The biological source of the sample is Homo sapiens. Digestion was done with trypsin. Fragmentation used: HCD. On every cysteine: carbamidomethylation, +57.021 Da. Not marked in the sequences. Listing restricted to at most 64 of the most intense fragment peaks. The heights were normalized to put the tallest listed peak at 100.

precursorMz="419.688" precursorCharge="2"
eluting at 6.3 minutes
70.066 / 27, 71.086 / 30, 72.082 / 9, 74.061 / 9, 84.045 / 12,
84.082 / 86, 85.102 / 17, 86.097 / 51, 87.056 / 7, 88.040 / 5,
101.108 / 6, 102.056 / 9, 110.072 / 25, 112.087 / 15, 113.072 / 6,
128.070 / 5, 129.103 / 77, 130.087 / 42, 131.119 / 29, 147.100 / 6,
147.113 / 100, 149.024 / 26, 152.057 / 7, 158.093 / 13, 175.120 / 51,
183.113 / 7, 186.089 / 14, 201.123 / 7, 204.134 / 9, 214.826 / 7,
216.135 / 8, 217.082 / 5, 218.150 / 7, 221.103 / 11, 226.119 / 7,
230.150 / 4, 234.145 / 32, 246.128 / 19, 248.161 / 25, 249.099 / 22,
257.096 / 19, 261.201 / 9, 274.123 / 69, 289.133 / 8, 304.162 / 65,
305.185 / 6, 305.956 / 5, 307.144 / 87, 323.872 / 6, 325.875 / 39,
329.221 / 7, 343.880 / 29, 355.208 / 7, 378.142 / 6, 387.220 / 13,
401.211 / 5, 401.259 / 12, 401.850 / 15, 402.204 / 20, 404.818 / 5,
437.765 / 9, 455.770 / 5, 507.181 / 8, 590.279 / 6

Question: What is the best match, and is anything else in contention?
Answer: (pyro)-QHEEANK (fairly high, 90%)

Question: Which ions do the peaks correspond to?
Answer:
ion	m/z
a1	84.045
imm K-NH3	84.082
imm N	87.056
imm K	101.108
imm E	102.056
imm H	110.072
y1-H2O	129.103
y1-NH3	130.087
y1	147.113
a2	221.103
b2	249.099
b3	378.142
b4	507.181
y5	590.279

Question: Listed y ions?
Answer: y1 and y5.

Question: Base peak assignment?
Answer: The peak at m/z 147.113 belongs to y1, i.e. the last residue (K), charge 1+.